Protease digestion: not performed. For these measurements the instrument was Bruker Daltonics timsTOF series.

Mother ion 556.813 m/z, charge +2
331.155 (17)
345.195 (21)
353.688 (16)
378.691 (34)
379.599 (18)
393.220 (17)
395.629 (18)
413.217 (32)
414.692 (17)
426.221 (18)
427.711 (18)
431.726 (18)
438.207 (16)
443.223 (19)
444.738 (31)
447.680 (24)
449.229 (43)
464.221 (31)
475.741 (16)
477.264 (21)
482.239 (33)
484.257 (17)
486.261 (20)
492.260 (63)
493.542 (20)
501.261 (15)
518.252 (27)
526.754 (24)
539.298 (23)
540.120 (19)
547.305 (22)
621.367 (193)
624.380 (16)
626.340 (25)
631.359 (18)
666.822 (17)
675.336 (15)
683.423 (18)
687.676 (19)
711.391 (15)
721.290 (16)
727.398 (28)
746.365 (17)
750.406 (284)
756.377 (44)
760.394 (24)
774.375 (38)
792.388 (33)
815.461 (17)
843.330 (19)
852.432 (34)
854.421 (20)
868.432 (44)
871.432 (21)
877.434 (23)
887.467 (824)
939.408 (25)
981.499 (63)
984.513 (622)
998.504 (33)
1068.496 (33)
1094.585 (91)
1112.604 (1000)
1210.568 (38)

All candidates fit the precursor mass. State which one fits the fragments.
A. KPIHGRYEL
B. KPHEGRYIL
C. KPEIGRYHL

B: KPHEGRYIL. The b and y ions that match come to 4 for A, 7 for B and 3 for C.

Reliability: 99%
Identified fragments: 621.367 -> y5+; 750.406 -> y6+; 887.467 -> y7+; 984.513 -> y8+; 492.260 -> b4+; 868.432 -> b7+; 981.499 -> b8+; 547.305 -> y4-NH3+; 484.257 -> y8-NH3++; 345.195 -> b3-H2O+; 1112.604 -> parent+